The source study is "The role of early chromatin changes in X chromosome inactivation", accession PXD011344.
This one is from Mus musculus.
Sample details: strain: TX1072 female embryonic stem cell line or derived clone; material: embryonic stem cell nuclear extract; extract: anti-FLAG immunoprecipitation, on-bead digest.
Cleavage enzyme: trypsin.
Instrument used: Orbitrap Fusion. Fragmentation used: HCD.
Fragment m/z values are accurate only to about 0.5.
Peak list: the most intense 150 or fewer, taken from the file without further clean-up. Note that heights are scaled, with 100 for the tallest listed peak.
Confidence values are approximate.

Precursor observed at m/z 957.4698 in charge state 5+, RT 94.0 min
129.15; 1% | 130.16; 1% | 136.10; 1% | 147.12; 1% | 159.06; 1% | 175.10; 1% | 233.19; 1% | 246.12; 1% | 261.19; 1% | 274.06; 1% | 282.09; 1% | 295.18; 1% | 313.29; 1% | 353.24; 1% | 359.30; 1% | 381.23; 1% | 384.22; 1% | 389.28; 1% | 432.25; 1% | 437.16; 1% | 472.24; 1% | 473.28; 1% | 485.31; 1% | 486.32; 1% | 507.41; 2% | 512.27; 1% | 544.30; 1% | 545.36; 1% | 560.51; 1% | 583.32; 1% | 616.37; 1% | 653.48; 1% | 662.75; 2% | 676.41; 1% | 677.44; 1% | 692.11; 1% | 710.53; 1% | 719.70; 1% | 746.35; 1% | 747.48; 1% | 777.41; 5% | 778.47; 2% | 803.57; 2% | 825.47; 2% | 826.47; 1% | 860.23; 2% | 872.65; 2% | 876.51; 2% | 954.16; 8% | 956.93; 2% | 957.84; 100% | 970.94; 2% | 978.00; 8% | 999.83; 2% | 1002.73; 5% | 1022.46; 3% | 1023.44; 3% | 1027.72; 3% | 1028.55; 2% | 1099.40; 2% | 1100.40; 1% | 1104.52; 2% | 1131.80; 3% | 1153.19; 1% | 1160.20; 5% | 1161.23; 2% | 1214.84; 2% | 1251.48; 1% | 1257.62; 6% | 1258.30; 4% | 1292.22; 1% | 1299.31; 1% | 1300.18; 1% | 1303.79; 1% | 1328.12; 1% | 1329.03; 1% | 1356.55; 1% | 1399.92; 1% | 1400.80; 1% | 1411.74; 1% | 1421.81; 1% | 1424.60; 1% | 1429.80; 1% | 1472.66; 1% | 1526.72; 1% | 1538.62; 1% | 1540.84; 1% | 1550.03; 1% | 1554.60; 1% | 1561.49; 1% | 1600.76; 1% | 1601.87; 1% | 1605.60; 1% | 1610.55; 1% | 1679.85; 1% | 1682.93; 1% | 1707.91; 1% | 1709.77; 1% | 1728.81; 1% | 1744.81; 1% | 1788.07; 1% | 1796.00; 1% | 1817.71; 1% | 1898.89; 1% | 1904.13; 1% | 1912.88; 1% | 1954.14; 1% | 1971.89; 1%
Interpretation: LFQLNREVDDLEQWIAEREVVAGSHELGQDYEHVTMLQER selected as M+1 (fair); else LFQLNREVDDLEQ(+0.98)WIAEREVVAGSHELGQDYEHVTMLQER (speculative); else LFQLN(+0.98)REVDDLEQWIAEREVVAGSHELGQDYEHVTMLQER (speculative)
Protein: Spectrin beta chain, non-erythrocytic 1 (Sptbn1, Q62261); Observed mass: 4782.313 Da (M+1 peak)
Matched peaks, taking the likeliest candidate: 1257.62 (b32+++); 777.41 (y6+); 1160.20 (b30+++); 1022.46 (b26+++); 860.23 (y14++); 876.51 (y7+); 778.47 (y6+ iso1); 999.83 (y26+++); 507.41 (y8++); 1104.52 (y28+++); 803.57 (y13++); 653.48 (y10++); 1292.22 (b21++); 1328.12 (b22++); 233.19 (a2+); 676.41 (y5+); 545.36 (y4+); 136.10 (immonium Y); 175.10 (y1+); 1399.92 (b24++); 261.19 (b2+); 159.06 (immonium W); 616.37 (b5+); 677.44 (y5+ iso1); 1356.55 (b23++); 485.31 (b4-NH3+); 432.25 (y3+); 1472.66 (b12+); 1600.76 (b13+)